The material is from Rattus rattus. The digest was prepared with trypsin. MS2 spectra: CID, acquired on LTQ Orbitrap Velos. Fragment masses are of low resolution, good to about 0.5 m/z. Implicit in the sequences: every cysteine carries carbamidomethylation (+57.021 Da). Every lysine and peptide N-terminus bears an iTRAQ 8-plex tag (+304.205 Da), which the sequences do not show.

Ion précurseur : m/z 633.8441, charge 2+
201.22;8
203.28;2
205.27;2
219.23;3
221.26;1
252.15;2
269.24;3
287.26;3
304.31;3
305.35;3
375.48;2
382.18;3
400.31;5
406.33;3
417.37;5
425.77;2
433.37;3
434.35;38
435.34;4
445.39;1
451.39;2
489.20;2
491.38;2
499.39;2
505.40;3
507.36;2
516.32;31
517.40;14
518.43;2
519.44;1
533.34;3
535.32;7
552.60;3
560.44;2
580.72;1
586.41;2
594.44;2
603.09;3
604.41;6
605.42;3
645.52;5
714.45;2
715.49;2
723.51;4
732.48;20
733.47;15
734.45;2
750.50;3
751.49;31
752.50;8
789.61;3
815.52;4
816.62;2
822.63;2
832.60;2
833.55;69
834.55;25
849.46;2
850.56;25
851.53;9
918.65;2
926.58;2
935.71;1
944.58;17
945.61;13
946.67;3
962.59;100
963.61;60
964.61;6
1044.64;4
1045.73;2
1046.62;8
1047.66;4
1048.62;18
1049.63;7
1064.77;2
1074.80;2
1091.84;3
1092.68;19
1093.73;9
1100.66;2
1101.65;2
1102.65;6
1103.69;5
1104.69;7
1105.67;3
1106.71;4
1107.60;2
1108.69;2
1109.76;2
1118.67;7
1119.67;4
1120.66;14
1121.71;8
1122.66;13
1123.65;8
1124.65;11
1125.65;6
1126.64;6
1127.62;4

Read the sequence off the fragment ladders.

The precursor ion at m/z 633.8441 carries charge 2+, so its neutral mass is 1265.674 Da.

Reading the y ions from the C-terminus, with water plus a proton (19.018) as the start:
y2 304.31: +285.29 = a gap (could be E + R, or V + W, in either order)
y3 417.37: +113.06 = L/I
y4 516.32: +98.95 = V
y5 645.52: +129.20 = E
y6 732.48: +86.96 = S
y7 833.55: +101.07 = T
Delta (MH+ - last y): 433.13 = E with the terminal +304.21

Reading from the N-terminal end, the b series starts at a proton (1.007):
b1 434.35: +433.34 = E with the terminal +304.21
b2 535.32: +100.97 = T
b4 751.49: +216.17 = a gap (could be D + T, or E + S, in either order)
b5 850.56: +99.07 = V
b7 1092.68: +242.12 = a gap (could be E + L/I, or N + Q, in either order)
How far from the last b ion to MH+ minus water? 155.99 = R

b 1092.68 plus y 304.31 differs from the neutral mass plus two protons by 129.30 = E

ETSEVLER, calculated mass 1265.677 Da, is the peptide that was matched. Telling L from I takes more than these masses.

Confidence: near certain
Identified fragments:
| m/z | ion |
|---|---|
| 304.31 | y2 |
| 417.37 | y3 |
| 516.32 | y4 |
| 645.52 | y5 |
| 732.48 | y6 |
| 833.55 | y7 |
| 434.35 | b1 |
| 535.32 | b2 |
| 751.49 | b4 |
| 850.56 | b5 |
| 1092.68 | b7 |
| 287.26 | y2-NH3 |
| 400.31 | y3-NH3 |
| 815.52 | y7-H2O |
| 604.41 | b3-H2O |
| 832.60 | b5-H2O |
| 406.33 | a1 |
| 723.51 | a4 |
| 435.34 | b1 iso1 |
| 752.50 | b4 iso1 |
| 816.62 | y7-H2O iso1 |
| 834.55 | y7 iso1 |
| 851.53 | b5 iso1 |
| 1093.73 | b7 iso1 |